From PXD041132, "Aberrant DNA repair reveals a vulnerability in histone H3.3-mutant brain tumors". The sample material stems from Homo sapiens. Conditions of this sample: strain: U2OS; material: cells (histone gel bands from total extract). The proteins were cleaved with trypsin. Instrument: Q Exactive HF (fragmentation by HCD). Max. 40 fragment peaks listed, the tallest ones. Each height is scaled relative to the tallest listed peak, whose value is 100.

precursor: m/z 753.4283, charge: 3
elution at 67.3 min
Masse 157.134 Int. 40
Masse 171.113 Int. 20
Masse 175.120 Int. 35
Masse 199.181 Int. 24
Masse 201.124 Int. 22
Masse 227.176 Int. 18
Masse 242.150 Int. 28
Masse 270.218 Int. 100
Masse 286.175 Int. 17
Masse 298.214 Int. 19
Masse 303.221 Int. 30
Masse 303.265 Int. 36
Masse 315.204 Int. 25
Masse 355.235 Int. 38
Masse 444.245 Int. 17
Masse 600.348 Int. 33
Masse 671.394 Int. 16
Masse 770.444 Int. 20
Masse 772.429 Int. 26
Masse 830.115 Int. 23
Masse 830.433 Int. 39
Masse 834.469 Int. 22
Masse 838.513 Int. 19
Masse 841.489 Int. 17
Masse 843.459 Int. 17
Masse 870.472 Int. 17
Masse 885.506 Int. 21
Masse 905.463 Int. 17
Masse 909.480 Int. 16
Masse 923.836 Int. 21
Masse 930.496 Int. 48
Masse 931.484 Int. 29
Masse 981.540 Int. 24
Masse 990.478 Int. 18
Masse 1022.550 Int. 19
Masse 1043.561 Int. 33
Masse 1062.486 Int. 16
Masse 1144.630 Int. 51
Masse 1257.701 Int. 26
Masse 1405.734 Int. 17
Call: K[Propionyl]LGALLDSFITISEAAKEPAK 40%
Observed mass: 2257.263 Da
Peak annotations:
m/z 157.134: a1
m/z 171.113: int(LG)
m/z 199.181: int(LL-CO)
m/z 201.124: y2-NH3
m/z 227.176: int(LL)
m/z 242.150: int(LGA)
m/z 270.218: a2
m/z 298.214: b2
m/z 315.204: y3
m/z 355.235: b3
m/z 444.245: y4
m/z 843.459: y8
m/z 930.496: y9
m/z 1043.561: y10
m/z 1144.630: y11
m/z 1257.701: y12